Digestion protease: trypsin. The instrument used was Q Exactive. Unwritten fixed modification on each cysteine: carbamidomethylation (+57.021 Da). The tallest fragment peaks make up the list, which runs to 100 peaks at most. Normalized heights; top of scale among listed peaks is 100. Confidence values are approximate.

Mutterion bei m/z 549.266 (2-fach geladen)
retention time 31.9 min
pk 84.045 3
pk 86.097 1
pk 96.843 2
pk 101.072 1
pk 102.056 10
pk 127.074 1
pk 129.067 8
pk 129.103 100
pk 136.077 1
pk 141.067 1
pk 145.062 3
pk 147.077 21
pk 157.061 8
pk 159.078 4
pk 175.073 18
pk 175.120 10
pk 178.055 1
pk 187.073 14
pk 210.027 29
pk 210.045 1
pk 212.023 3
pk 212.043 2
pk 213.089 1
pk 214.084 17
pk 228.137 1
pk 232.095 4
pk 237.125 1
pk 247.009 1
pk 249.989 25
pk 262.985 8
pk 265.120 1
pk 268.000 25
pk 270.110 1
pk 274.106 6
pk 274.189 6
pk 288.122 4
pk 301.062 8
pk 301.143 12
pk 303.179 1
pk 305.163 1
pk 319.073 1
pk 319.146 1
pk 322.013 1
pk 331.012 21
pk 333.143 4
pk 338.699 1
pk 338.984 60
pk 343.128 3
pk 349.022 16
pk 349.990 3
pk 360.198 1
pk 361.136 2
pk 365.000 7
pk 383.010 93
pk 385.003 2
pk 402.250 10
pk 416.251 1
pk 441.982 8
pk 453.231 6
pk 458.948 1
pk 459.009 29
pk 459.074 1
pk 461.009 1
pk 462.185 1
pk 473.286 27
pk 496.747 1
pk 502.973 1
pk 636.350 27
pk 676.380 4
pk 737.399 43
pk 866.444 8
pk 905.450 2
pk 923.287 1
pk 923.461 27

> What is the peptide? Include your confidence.
SSGETYAQVR
P(correct): 0.99

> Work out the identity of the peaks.
- 175.120: y1
- 274.189: y2
- 402.250: y3
- 473.286: y4
- 636.350: y5
- 737.399: y6
- 866.444: y7
- 923.461: y8
- 175.073: b2
- 232.095: b3
- 361.136: b4
- 462.185: b5
- 360.198: y6-H2O^2
- 905.450: y8-H2O
- 453.231: y8-H2O^2
- 496.747: y9-H2O^2
- 157.061: b2-H2O
- 214.084: b3-H2O
- 343.128: b4-H2O
- 147.077: a2
- 333.143: a4
- 270.110: GET-H2O internal
- 274.106: SGE internal
- 288.122: GET internal
- 84.045: E-H2O immonium
- 101.072: Q immonium
- 102.056: E immonium
- 136.077: Y immonium